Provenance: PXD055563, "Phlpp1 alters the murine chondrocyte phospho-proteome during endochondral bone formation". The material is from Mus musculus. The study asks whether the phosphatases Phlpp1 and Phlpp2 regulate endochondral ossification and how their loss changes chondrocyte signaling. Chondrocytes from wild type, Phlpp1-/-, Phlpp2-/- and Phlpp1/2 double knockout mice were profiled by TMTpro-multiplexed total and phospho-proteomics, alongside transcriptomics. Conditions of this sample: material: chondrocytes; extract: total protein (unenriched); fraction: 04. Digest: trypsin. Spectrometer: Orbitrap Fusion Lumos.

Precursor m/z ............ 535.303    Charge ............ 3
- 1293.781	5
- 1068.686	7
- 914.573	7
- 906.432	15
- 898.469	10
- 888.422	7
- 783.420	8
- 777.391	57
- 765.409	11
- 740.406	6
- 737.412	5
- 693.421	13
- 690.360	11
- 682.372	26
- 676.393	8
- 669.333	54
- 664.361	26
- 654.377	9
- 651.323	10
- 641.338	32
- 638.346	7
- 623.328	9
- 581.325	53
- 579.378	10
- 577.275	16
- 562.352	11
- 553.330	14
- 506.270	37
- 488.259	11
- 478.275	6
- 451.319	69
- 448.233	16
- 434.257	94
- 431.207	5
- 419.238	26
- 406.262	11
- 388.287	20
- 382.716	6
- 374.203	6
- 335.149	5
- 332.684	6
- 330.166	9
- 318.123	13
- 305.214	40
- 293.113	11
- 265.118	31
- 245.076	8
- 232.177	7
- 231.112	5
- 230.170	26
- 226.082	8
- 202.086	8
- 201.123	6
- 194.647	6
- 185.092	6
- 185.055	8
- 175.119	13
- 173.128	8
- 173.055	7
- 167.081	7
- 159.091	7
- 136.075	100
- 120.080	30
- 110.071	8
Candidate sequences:
- [TMTpro]-EFTTQNQK[TMTpro] 99%
Formula: C58[13C]14H116N14[15N]4O22; Calculated mass: 1602.8863 Da; Explained intensity: 38%; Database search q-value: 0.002; Source protein: LIM domain and actin-binding protein 1 (Lima1, Q9ERG0); Residues: 712-719; Neutral mass: 1602.887 Da
Marked peaks: {"451.319": "y1", "579.378": "y2", "693.421": "y3", "434.257": "b1", "581.325": "b2", "682.372": "b3", "783.420": "b4", "562.352": "y2-17", "676.393": "y3-17", "664.361": "b3-18", "765.409": "b4-18", "406.262": "a1", "553.330": "a2", "654.377": "a3", "120.080": "imm(F)", "305.214": "tag ion"}